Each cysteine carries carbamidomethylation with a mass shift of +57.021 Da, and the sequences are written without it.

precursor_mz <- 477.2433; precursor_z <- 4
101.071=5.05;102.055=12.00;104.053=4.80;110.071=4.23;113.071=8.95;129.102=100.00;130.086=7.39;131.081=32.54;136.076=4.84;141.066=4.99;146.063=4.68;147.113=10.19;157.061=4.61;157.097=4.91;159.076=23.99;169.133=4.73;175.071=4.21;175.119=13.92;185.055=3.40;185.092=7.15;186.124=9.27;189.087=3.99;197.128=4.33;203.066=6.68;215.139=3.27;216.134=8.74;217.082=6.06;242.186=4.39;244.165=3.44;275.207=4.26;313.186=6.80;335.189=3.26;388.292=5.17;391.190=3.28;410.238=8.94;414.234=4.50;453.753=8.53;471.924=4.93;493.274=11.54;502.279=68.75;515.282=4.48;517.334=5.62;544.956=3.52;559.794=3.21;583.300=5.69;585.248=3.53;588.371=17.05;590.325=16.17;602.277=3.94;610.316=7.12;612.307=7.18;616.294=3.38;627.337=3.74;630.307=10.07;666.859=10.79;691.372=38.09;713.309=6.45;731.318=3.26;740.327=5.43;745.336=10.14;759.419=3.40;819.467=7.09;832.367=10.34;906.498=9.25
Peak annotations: 175.119 is y1 +R | 590.325 is y5 | 691.372 is y6 +T | 819.467 is y7 +K | 410.238 is y7^2 | 906.498 is y8 +S | 453.753 is y8^2 | 502.279 is y9^2 +P | 335.189 is y9^3 | 559.794 is y10^2 +D | 610.316 is y11^2 +T | 666.859 is y12^2 +L | 759.419 is y14^2 +GK | 544.956 is y15^3 +D | 583.300 is y16^3 +D | 612.307 is y17^3 +S | 159.076 is b2 +AS | 186.124 is y3-H2O^2 | 493.274 is y9-H2O^2 | 141.066 is b2-H2O | 131.081 is a2 | 157.097 is internal PS-CO | 175.071 is internal SD-CO | 185.055 is internal SD-H2O | 185.092 is internal PS | 189.087 is internal TS | 197.128 is internal LT-H2O | 203.066 is internal SD | 215.139 is internal LT | 216.134 is internal SK | 217.082 is internal TD | 242.186 is internal KL | 313.186 is internal PSK | 414.234 is internal DGKL
Best match: ASDDGKLTDPSKTSNTIR
Estimated confidence: 0.99
Monoisotopic mass: 1904.9439 Da; Share of listed intensity explained: 57%; Protein: RAF proto-oncogene serine/threonine-protein kinase (RAF1, P04049); Location: 42-59; Order not shown by the fragments: G5-K6, S14-I17

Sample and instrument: The biological source of the sample is Homo sapiens. Recorded for this sample: method: strong cation exchange fractionation; extract: strong cation exchange peptide fraction; fraction: SCX fraction 4. The proteins underwent trypsin digestion. For these spectra the fragmentation method was HCD.